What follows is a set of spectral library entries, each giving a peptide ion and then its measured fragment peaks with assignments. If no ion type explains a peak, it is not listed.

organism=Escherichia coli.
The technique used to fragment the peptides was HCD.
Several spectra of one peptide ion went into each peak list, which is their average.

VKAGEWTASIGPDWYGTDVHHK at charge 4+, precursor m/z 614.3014
270.110	0.40 int. GPD
284.174	0.33 y2
421.234	0.24 y3
520.304	0.24 y4
629.294	0.18 y10 2+
677.816	0.40 y11 2+
706.330	0.91 y12 2+
772.402	0.19 b7
793.401	1.00 y7
806.385	0.18 y14 2+
806.892	0.22 y14 2+ isotope
912.462	0.26 b9-H2O
930.475	0.24 b9
956.465	0.75 y8
1142.547	0.27 y9
Assignment confidence: 99%

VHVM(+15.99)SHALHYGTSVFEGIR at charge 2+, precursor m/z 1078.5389
110.071	1.00 H immonium
120.081	0.10 F immonium
136.075	0.12 Y immonium
158.092	0.05 y1-NH3
175.119	0.13 y1
185.127	0.05 int. AL
207.087	0.05 int. SH-H2O
209.103	0.03 int. HA
209.139	0.15 a2
223.155	0.03 int. LH-CO
225.098	0.03 int. SH
237.134	0.38 b2
251.150	0.03 int. LH
273.134	0.05 int. HY-CO
278.124	0.06 int. SHA-H2O
296.134	0.03 int. SHA
301.129	0.04 int. HY
336.202	0.05 b3
345.223	0.12 y3
621.334	0.05 y5
807.434	0.05 y7
908.479	0.03 y8
965.503	0.20 y9
1128.566	0.17 y10
1265.622	0.05 y11
Assignment confidence: 99%

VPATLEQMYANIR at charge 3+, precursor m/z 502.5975
104.054	0.41 M immonium
136.077	1.00 Y immonium
175.120	0.30 y1
197.130	0.21 b2
351.206	0.24 b4-H2O
402.249	0.20 y3
473.287	0.71 y4
512.276	0.11 int. PATLE
611.346	0.17 b6
636.351	0.80 y5
739.404	0.21 b7
767.392	0.25 y6
Assignment confidence: 99%